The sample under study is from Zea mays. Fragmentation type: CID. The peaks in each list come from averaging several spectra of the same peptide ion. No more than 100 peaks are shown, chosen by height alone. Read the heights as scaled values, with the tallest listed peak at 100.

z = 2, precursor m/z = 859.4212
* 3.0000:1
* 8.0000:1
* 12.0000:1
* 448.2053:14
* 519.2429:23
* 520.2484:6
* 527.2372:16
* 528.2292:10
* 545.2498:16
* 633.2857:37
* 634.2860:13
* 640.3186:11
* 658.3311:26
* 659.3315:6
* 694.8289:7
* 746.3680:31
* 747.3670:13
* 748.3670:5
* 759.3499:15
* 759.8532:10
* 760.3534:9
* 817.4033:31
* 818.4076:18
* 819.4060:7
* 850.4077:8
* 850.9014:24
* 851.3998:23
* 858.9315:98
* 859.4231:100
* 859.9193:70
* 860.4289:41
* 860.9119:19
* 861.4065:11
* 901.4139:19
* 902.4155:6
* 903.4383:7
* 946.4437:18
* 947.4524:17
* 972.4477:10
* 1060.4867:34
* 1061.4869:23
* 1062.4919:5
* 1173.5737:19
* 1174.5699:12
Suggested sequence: SIESQLNEALNASDAR
ID confidence: secure, 99%
Other candidates: none close
Modified residues: none | Molecular formula: C69H116N22O29 | Theoretical neutral mass: 1716.8279 Da | Share of listed intensity explained: 60% | Bonds covered: 10 of 15
Labelled peaks: y4 448.2053, y5 519.2429, y5 isotope 520.2484, b5-H2O 527.2372, b5 545.2498, y6 633.2857, y6 isotope 634.2860, b6-H2O 640.3186, b6 658.3311, b6 isotope 659.3315, y13++ 694.8289, y7 746.3680, y7 isotope 747.3670, y7 2nd isotope 748.3670, y14++ 759.3499, y14++ isotope 759.8532, y14++ 2nd isotope 760.3534, y8 817.4033, y8 isotope 818.4076, y8 2nd isotope 819.4060, precursor-H2O++ 850.4077, precursor-NH3++ 850.9014, precursor-NH3++ isotope 851.3998, b8 901.4139, b8 isotope 902.4155, y9 946.4437, y9 isotope 947.4524, b9 972.4477, y10 1060.4867, y10 isotope 1061.4869, y10 2nd isotope 1062.4919, y11 1173.5737, y11 isotope 1174.5699